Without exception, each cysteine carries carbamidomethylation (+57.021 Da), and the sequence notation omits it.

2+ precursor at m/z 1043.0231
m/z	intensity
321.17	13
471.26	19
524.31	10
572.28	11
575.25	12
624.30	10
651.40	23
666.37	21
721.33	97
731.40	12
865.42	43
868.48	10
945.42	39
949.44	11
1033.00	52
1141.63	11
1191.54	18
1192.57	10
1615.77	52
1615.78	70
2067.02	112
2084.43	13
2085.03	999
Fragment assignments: 721.33 (y6), 865.42 (y15^2), 945.42 (y8), 1615.78 (y14), 2085.03 (parent)
Candidate: ELLNPVVEFVSHPSTTCR (strong, 90%)
PTMs: only the fixed ones
Elemental formula: C91H145N25O29S
Backbone bonds with an ion: 4 of 17
Taxon: Homo sapiens
Measured neutral mass: 2084.032 Da

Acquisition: Origin (species): Homo sapiens. Sample details: strain: FreeStyle 293-F; material: cells; treatment: vehicle (DMSO); time: 10 min. Cleavage enzyme: trypsin.